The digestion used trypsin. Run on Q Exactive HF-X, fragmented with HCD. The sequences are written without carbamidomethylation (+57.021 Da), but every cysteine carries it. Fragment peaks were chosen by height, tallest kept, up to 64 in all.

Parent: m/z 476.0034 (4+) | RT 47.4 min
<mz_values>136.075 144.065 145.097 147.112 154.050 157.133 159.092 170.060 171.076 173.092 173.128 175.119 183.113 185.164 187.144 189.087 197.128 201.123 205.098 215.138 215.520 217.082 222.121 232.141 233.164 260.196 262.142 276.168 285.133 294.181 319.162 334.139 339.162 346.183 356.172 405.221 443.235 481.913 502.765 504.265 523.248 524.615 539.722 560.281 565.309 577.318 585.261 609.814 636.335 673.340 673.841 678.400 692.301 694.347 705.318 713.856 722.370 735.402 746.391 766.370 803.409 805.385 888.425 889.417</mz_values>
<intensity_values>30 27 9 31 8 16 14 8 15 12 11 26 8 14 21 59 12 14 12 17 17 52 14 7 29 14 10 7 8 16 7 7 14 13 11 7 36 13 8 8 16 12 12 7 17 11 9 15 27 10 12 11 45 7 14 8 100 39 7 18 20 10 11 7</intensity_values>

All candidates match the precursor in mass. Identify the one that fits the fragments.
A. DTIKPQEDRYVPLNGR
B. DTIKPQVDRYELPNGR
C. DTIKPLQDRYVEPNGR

Candidate B. Compare the matched b and y ions: 10 for A, 14 for B and 10 for C.

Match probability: 0.99
Annotation:
136.075  Y immonium
175.119  y1
189.087  a2
217.082  b2
222.121  y4++
232.141  y2
346.183  y3
443.235  y4
481.913  y12+++
502.765  y8++
524.615  y13+++
560.281  y9++
609.814  y10++
673.340  b11++
673.841  y11++
713.856  y12-NH3++
722.370  y12++